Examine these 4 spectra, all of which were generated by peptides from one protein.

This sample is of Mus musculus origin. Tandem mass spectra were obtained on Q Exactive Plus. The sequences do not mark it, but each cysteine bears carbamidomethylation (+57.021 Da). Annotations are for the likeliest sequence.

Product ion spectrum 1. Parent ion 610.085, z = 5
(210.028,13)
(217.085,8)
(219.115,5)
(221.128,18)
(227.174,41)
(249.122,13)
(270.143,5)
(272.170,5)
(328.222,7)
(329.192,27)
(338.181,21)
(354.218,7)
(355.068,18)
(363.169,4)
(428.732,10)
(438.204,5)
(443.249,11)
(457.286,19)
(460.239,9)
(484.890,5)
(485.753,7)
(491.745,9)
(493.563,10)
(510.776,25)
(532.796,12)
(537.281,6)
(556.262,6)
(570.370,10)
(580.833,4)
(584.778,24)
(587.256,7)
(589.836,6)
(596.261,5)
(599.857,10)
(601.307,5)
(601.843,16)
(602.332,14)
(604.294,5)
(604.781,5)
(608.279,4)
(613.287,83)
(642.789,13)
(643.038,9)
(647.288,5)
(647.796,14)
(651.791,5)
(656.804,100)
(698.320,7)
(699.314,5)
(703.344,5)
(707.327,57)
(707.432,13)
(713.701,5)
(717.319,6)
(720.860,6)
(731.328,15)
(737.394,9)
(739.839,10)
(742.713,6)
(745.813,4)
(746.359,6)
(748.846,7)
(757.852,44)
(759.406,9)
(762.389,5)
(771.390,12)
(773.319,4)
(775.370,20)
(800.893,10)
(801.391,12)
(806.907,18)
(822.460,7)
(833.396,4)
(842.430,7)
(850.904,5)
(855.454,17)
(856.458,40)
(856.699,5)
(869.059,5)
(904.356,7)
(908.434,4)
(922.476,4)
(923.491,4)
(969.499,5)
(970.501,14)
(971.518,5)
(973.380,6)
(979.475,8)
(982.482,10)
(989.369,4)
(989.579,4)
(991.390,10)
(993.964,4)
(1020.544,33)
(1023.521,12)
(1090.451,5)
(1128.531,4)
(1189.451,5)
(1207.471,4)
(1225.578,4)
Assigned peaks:
272.17,y2
329.19,y3
457.29,y4
570.37,y5
707.43,y6
354.22,y6++
822.46,y7
982.48,y8
491.75,y8++
556.26,y9++
584.78,y10++
1225.58,y11
613.29,y11++
656.80,y12++
438.20,y12+++
707.33,y13++
757.85,y14++
850.90,y16++
227.17,b2
328.22,b3
443.25,b4
608.28,b11++
717.32,b13++
604.78,y11-NH3++
647.80,y12-H2O++
698.32,y13-H2O++
748.85,y14-H2O++
217.09,int. TD
587.26,int. PSNCK
Candidates:
  LLTDPSNCKDAMSVTTSGGECDHLKGPR (firm)

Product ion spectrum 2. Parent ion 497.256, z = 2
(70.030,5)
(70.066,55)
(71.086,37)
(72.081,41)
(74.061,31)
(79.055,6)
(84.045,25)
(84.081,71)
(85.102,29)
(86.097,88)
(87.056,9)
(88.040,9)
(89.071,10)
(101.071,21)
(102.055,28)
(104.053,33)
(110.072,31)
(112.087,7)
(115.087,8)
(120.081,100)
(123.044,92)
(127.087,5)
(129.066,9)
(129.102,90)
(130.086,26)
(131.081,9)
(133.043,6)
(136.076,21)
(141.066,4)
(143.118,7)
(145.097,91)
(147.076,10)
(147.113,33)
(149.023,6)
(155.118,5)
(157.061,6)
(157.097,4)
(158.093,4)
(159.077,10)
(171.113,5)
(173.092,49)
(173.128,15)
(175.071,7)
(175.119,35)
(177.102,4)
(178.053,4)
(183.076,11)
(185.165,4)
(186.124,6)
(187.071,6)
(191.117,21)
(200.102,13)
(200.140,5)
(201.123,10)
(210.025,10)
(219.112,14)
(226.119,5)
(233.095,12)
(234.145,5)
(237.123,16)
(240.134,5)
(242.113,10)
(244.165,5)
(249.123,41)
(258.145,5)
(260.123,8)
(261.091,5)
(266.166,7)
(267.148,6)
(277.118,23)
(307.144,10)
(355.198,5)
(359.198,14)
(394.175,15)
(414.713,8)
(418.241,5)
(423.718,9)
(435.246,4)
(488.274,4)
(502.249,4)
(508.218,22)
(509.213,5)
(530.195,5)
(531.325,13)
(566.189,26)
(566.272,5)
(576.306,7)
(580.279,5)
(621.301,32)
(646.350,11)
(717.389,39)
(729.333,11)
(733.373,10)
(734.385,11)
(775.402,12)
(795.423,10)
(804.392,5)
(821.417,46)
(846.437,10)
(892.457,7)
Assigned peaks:
147.11,y1
307.14,y2
394.18,y3
508.22,y4
621.30,y5
734.39,y6
821.42,y7
892.46,y8
173.09,b2
260.12,b3
129.10,y1-H2O
130.09,y1-NH3
804.39,y7-NH3
242.11,b3-H2O
355.20,b4-H2O
74.06,a1
145.10,a2
84.08,Imm-K-NH3
86.10,Imm-L/I
87.06,Imm-N
133.04,Imm-C(cam)
509.21,y4 isotope
Candidates:
  TASLLNSCK (firm)

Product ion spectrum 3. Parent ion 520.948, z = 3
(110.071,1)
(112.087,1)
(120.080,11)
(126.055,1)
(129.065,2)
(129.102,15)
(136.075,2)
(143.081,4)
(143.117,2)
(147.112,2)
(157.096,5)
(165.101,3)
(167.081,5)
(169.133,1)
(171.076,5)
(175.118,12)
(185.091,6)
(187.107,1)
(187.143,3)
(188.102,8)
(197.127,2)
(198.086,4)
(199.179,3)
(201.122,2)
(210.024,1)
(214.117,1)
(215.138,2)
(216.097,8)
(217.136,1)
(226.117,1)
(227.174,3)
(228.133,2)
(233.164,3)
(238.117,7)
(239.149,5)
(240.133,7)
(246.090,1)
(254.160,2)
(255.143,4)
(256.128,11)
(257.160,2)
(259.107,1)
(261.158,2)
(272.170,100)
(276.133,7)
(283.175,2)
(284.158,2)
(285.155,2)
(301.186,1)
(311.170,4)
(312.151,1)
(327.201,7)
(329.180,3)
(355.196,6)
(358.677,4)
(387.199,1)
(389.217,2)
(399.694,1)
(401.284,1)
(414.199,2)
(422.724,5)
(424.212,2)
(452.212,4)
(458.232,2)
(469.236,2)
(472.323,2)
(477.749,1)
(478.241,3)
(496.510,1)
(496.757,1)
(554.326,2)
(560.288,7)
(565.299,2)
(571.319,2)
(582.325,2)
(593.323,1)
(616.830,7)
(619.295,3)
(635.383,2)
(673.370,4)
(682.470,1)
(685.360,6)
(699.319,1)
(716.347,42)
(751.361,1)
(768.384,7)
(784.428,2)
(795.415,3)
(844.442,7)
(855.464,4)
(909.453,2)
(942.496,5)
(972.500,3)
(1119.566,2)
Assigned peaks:
175.12,y1
619.30,y5
716.35,y6
358.68,y6++
844.44,y7
422.72,y7++
972.50,y8
1119.57,y9
560.29,y9++
616.83,y10++
673.37,y11++
216.10,b2
329.18,b3
699.32,y6-NH3
478.24,y8-NH3++
198.09,b2-H2O
311.17,b3-H2O
312.15,b3-NH3
571.32,b5-H2O
188.10,a2
301.19,a3
283.18,int. KPG
285.16,int. GLN
389.22,int. LFQ
112.09,Imm-R-NH3
120.08,Imm-F
Candidates:
  NTLLFQKPGLNCR (firm)

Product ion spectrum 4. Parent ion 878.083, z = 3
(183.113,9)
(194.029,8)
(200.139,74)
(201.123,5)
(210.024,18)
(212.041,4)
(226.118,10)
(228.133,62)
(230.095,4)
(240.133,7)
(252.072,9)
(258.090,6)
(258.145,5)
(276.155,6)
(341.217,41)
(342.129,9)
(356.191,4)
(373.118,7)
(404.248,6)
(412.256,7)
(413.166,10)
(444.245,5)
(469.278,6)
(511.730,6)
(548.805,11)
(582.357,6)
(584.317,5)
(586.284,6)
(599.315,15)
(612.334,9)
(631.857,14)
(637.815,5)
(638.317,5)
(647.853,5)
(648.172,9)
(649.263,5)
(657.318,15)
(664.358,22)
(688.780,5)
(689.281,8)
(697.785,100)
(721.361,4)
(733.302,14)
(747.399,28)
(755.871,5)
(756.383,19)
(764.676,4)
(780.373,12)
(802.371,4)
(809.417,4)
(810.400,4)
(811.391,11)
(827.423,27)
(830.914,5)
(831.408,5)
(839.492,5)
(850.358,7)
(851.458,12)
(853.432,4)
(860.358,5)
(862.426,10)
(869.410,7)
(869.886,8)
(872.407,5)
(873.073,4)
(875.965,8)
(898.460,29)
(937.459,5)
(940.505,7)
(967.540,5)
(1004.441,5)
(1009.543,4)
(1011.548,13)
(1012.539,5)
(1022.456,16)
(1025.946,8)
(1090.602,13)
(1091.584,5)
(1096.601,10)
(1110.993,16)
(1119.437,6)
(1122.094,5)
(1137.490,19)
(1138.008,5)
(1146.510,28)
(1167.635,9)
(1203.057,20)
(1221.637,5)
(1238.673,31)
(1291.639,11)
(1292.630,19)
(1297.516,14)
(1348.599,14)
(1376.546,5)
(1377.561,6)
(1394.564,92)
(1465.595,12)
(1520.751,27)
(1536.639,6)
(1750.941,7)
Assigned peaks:
276.16,y2
404.25,y3
747.40,y7
862.43,y8
1022.46,y9
511.73,y9++
1137.49,y10
1297.52,y11
649.26,y11++
1394.56,y12
697.79,y12++
1465.60,y13
733.30,y13++
1536.64,y14
1025.95,y18++
1110.99,y20++
1146.51,y21++
764.68,y21+++
1203.06,y22++
802.37,y22+++
228.13,b2
341.22,b3
412.26,b4
469.28,b5
582.36,b6
839.49,b8
967.54,b9
1096.60,b10
548.81,b10++
1167.64,b11
584.32,b11++
1238.67,b12
258.15,y2-H2O
1004.44,y9-H2O
1376.55,y12-H2O
1377.56,y12-NH3
688.78,y12-H2O++
689.28,y12-NH3++
1138.01,y21-NH3++
1221.64,b12-NH3
200.14,a2
872.41,precursor-NH3+++
230.10,int. PC-CO
240.13,int. AAP
258.09,int. PC
373.12,int. PCD
648.17,int. PCDCD
Candidates:
  NLIAGLKEQEAAPCDCDGGTQKEK (firm)

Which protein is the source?
Methylcytosine dioxygenase TET1 (Tet1, Q3URK3).